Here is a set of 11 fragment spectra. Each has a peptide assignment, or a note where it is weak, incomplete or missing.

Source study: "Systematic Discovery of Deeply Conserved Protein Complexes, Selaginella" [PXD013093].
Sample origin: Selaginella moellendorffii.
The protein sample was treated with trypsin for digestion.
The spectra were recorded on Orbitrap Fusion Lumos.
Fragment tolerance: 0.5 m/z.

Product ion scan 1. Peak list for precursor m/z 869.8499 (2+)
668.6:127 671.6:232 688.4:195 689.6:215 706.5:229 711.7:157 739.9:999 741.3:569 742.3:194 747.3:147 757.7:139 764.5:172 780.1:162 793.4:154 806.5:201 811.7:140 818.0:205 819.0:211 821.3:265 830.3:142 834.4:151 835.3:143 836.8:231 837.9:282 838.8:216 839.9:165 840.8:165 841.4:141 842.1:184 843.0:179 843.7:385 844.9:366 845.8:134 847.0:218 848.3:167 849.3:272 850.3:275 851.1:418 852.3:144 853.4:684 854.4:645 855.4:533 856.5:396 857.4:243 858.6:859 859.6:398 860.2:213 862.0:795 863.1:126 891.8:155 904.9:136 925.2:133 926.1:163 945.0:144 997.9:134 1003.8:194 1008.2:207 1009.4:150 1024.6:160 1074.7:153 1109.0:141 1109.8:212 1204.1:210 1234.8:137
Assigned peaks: none made
Best match: unidentified

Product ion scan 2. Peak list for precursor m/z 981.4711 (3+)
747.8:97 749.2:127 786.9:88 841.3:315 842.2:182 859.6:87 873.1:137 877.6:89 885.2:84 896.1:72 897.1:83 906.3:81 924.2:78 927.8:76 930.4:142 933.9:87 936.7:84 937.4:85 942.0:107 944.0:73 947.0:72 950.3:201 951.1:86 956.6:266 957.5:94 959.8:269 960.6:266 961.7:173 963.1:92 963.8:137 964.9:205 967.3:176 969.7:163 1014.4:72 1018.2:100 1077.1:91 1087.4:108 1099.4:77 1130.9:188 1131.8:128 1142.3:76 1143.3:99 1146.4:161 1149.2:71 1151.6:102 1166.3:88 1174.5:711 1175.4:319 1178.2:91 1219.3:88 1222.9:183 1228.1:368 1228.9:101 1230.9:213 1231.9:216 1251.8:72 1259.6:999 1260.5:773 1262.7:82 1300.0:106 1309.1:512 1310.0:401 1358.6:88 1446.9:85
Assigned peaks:
m/z 1174.5: y22++
m/z 1230.9: y23++
m/z 1259.6: y24++
m/z 1309.1: y25++
m/z 927.8: y17-H2O++
Best match: GVAVVGISSNSVATHPEDGPEM(ox)MAEDAKK
How sure: 0.25
Alternative assignments: GVAVVGISSNSVATHPEDGPEMM(ox)AEDAKK (prob. 0.25)
These differ only in where the modification sits.

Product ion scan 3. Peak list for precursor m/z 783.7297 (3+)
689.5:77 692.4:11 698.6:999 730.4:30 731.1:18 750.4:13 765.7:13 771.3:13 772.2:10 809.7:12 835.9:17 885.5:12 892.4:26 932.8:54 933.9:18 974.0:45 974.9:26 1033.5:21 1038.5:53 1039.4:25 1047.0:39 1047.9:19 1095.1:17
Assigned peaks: none made
Best match: not identified

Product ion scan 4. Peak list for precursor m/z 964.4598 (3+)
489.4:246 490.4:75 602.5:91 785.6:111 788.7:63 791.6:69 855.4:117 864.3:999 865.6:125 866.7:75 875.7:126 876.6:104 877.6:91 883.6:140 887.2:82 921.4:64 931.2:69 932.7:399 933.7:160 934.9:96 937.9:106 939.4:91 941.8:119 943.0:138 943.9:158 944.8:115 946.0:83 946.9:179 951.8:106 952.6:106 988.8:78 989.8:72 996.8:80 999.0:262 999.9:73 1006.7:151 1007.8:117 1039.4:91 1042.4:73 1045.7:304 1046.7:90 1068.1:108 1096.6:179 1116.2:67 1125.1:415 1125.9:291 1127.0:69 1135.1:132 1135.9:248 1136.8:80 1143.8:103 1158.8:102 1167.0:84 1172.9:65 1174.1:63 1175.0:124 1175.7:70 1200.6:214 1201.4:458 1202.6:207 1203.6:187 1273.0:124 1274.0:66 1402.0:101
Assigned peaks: none made
Best match: no peptide assigned

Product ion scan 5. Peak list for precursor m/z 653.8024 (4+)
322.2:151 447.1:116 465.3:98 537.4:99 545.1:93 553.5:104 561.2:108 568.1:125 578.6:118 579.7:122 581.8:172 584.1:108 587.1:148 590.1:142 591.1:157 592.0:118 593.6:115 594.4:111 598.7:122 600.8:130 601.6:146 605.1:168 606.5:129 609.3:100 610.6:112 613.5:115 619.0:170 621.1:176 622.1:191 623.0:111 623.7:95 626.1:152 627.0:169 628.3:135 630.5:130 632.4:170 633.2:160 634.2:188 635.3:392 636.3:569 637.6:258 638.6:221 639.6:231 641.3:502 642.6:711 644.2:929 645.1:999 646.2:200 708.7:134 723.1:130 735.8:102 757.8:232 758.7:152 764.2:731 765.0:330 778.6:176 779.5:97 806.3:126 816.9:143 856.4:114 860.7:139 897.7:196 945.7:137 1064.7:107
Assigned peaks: none made
Best match: none found

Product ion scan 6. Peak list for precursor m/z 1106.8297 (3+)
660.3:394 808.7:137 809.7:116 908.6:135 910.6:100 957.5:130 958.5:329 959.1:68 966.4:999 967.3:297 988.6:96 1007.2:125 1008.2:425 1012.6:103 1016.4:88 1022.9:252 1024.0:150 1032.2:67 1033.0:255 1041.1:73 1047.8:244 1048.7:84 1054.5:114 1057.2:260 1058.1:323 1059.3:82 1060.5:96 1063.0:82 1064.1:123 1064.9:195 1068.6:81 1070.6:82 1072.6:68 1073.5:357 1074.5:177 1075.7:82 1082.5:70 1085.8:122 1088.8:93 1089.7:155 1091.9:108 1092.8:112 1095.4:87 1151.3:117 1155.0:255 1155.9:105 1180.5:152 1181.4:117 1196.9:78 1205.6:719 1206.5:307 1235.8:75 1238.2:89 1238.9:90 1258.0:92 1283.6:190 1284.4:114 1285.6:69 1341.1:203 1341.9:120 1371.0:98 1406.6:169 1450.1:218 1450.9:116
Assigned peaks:
m/z 966.4: y18++
m/z 1073.5: y20++
m/z 1341.1: y25++
m/z 1406.6: y26++
m/z 1450.1: y27++
m/z 1072.6: b20++
Best match: DASFSMDGVTYTLPANNNMNTLHGGEVGYDK
How sure: 0.70
Alternative assignments: none close

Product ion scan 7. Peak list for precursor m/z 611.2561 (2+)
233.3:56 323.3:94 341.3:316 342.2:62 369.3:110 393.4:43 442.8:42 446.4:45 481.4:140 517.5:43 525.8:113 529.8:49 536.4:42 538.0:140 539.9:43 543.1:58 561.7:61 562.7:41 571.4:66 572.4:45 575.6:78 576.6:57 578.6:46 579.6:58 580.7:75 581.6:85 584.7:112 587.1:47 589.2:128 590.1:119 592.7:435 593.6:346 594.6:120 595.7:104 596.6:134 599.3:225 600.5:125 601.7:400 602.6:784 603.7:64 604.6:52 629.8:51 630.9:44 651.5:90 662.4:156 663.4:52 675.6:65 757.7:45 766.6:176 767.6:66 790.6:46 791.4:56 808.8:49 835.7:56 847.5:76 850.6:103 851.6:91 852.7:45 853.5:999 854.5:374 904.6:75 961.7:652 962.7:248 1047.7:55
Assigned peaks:
m/z 847.5: b8+
m/z 904.6: b9+
m/z 961.7: b10+
m/z 602.6: parent-H2O++
m/z 962.7: b10+ 13C
Best match: DYFGSGGYGGEI
How sure: 0.30
Alternative assignments: none close

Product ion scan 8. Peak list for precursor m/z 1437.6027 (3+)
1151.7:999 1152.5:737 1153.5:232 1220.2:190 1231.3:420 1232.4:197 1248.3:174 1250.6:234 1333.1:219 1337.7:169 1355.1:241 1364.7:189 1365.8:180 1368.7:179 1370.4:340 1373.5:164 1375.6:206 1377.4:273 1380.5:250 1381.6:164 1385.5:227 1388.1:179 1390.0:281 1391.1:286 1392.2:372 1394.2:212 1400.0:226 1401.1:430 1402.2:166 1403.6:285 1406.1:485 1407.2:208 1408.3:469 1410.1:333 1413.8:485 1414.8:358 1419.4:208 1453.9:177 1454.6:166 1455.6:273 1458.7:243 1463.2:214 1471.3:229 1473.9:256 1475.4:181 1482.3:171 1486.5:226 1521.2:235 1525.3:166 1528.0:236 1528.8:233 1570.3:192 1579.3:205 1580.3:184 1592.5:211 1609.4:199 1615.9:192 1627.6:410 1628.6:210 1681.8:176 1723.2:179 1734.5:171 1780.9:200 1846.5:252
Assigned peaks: none made
Best match: no peptide assigned

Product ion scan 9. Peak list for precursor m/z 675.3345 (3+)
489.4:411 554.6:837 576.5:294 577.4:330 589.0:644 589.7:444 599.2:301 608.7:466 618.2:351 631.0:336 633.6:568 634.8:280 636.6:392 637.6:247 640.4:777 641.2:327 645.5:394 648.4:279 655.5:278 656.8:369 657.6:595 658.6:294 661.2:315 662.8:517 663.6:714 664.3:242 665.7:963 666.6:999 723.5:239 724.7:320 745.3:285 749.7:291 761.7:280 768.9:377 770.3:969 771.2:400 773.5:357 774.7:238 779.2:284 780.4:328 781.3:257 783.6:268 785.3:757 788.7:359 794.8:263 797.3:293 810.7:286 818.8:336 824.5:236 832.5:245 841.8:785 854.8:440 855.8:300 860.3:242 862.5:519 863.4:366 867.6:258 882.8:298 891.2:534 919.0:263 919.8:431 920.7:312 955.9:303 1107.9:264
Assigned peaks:
m/z 489.4: y5+
m/z 576.5: y6+
m/z 633.6: y7+
m/z 780.4: y8+
m/z 867.6: y9+
m/z 797.3: b15++
m/z 860.3: b17-H2O++
m/z 634.8: y7+ 13C
Best match: DLKDIVSQEESFGSGGSIR
How sure: 0.60
Alternative assignments: none close

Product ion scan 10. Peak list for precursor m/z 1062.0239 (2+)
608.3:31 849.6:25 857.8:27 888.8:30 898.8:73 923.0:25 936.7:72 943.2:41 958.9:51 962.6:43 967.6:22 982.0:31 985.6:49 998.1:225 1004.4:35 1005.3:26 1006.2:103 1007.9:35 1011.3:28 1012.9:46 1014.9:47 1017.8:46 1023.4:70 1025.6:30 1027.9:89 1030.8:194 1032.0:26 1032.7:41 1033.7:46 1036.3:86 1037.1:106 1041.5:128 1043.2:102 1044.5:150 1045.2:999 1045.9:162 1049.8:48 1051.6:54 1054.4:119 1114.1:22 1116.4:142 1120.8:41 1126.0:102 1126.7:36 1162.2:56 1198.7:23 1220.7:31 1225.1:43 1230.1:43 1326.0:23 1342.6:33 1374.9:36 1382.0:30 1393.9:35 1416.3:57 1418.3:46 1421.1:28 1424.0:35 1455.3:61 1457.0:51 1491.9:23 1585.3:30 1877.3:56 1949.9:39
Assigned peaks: none made
Best match: unassigned

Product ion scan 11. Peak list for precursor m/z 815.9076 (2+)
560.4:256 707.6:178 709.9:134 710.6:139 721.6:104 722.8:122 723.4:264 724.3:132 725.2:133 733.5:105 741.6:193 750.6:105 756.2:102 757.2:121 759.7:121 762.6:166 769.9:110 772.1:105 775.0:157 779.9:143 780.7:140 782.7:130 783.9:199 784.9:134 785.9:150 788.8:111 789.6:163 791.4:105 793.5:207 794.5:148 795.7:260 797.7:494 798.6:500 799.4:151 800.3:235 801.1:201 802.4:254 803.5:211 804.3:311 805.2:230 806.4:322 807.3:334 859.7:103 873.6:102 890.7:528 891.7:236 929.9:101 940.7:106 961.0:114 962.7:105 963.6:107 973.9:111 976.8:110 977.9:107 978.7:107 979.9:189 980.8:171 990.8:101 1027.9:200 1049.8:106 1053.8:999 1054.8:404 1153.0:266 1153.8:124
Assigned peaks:
m/z 793.5: y7+
m/z 890.7: y8+
m/z 1053.8: y9+
m/z 741.6: b6+
m/z 560.4: b5-H2O+
m/z 723.4: b6-H2O+
m/z 807.3: parent-H2O++
m/z 724.3: b6-H2O+ 13C
m/z 891.7: y8+ 13C
m/z 1054.8: y9+ 13C
Best match: M(ox)TETVYPTPLSTFK
How sure: 0.50
Alternative assignments: none close